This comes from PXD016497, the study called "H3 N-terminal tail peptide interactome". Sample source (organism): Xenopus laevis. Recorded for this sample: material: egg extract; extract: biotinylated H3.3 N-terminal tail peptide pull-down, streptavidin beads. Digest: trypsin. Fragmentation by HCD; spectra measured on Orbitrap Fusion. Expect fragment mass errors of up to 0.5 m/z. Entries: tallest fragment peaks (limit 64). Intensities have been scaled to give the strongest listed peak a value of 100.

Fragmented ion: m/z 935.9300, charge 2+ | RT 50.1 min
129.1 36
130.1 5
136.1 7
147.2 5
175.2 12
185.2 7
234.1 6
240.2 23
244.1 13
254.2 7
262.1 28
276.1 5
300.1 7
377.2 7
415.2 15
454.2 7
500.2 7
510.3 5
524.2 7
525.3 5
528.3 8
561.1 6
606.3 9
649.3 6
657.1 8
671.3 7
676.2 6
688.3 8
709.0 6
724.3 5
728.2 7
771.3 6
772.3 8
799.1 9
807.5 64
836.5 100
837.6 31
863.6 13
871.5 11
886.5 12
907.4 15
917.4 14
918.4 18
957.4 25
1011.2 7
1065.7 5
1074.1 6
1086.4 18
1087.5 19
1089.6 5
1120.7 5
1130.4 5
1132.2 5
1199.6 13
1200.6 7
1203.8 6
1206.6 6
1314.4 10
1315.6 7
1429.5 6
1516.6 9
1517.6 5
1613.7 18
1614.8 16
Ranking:
* EKPSDDLEANTFFDSR: 99%
PTMs: none | Calculated mass: 1869.8381 Da | Mass error: +3.9 ppm | Matched intensity: 40% | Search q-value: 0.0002 | Measured neutral mass: 1869.845 Da | Residues whose order the peaks leave open: none
Interpreted peaks: y1 175.2, b2-H2O 240.2, y2-H2O 244.1, y2 262.1, y3 377.2, y4 524.2, y5 671.3, y6 772.3, y14(2+) 807.5, y15(2+) 871.5, y7 886.5, y8 957.4, y9 1086.4, y10 1199.6, y11 1314.4, y11 iso1 1315.6, y12 1429.5, y13 1516.6, y13 iso1 1517.6, y14 1613.7, y14 iso1 1614.8